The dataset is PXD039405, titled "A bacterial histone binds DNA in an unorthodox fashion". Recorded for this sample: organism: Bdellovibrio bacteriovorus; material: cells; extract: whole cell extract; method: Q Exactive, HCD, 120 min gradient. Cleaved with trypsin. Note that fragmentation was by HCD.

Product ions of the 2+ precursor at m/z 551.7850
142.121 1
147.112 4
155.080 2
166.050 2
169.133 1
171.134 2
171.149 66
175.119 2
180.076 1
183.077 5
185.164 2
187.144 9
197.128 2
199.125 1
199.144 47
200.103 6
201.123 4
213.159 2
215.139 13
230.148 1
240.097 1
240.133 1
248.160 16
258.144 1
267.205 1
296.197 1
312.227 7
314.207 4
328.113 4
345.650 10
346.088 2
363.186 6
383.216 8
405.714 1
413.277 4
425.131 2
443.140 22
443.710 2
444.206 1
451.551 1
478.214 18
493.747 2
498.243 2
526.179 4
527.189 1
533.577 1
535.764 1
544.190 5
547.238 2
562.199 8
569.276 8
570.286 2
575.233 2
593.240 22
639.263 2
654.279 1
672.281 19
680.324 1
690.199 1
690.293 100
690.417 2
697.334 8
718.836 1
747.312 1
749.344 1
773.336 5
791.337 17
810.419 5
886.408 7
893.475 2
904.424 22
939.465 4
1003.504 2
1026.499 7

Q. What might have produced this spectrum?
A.
1. VVLTPN(+0.98)DDTK 99%

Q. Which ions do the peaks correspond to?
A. y(6) at 690.293, a(2) at 171.149, b(2) at 199.144, y(5) at 593.240, int PN(+0.98)DD at 443.140, y(8) at 904.424, y(6)-H2O at 672.281, y(4) at 478.214, y(7) at 791.337, y(2) at 248.160, int LT at 215.139, y(6) 2+ at 345.650, int LT-CO at 187.144, b(3) at 312.227, y(8)-H2O at 886.408, y(3) at 363.186, y(7)-H2O at 773.336, int PN(+0.98)DDT at 544.190, int VLT at 314.207, b(4) at 413.277, y(1) at 147.112, int PN(+0.98)D at 328.113, int VL at 213.159, int VL-CO at 185.164, y(8)-H2O 2+ at 443.710, int N(+0.98)DD at 346.088, y(5)-H2O at 575.233, int LT-H2O at 197.128, int VLT-H2O at 296.197, y(2)-H2O at 230.148, y(8)-NH3 2+ at 444.206

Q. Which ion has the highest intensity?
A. Ion: y(6). m/z: 690.293. Corresponds to the last 6 residues (PNDDTK), charge 1+.